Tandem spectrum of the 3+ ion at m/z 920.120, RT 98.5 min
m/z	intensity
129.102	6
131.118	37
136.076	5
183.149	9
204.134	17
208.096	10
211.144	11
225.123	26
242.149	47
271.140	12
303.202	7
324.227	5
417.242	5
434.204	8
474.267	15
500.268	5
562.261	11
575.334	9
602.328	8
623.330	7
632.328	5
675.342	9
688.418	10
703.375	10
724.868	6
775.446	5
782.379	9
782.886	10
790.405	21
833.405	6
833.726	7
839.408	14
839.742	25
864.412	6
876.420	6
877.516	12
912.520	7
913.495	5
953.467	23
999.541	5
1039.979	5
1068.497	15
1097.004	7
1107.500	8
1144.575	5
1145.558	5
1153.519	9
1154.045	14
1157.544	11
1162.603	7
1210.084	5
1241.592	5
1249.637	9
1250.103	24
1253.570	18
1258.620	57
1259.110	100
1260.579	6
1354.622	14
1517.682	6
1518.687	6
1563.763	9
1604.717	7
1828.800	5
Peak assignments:
y1-18 129.102
imm(Y) 136.076
internal PL-28 183.149
y2 204.134
internal PL 211.144
b2-17 225.123
b2 242.149
internal GNV 271.140
y3 303.202
internal PLL 324.227
y4 417.242
y5 474.267
internal PLLNH 575.334
y6 602.328
internal PLLNHL 688.418
y7 703.375
y8 790.405
y23^3 839.408
y23^3 M+1 839.742
y9 953.467
y19^2 1039.979
y10 1068.497
y20^2 1097.004
y22^2 1210.084
y23-17^2 1250.103
y12 1253.570
y23^2 1258.620
y13 1354.622
y14 1517.682
y14 M+1 1518.687
y15 1604.717
y17 1828.800
Proposed peptides: {"LQPLLNHLSHSYTGQDYSTQGNVGK isolated at M+1": 0.90}
Mods: none
Formula: C120H185N35O40
Calculated mass: 2756.3518 Da
Intensity explained: 56%
Cleavages seen: 18 of 24
Protein: DNA primase large subunit (PRIM2, P49643)
Taxon: Homo sapiens
Residues whose order the peaks leave open: L1-Q2, H7-L8, S9-H10, G14-Q15, G24-K25

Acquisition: The sample derives from Homo sapiens. Sample details: run type: fraction series; strain: HEK293; material: cells; dose: 250 µg peptide; fraction: 06. Digested with trypsin. For these spectra the fragmentation method was HCD.